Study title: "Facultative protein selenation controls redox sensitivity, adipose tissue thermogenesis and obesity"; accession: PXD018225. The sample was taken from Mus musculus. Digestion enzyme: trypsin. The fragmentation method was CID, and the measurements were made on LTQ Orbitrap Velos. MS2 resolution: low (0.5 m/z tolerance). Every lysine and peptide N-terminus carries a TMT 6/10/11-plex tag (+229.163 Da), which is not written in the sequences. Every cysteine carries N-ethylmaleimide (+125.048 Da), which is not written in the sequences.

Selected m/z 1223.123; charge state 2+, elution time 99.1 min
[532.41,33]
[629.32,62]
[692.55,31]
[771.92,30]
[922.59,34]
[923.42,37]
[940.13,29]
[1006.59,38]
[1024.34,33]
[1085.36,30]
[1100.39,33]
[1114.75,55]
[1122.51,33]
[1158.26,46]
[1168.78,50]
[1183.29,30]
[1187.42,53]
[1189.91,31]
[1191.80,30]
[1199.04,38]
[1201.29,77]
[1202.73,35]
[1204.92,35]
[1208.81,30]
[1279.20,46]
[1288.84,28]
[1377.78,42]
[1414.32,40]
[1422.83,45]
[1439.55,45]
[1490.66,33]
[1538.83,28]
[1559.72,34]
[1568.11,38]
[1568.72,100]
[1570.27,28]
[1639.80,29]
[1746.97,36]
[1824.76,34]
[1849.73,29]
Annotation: none made
Likeliest peptide: unassigned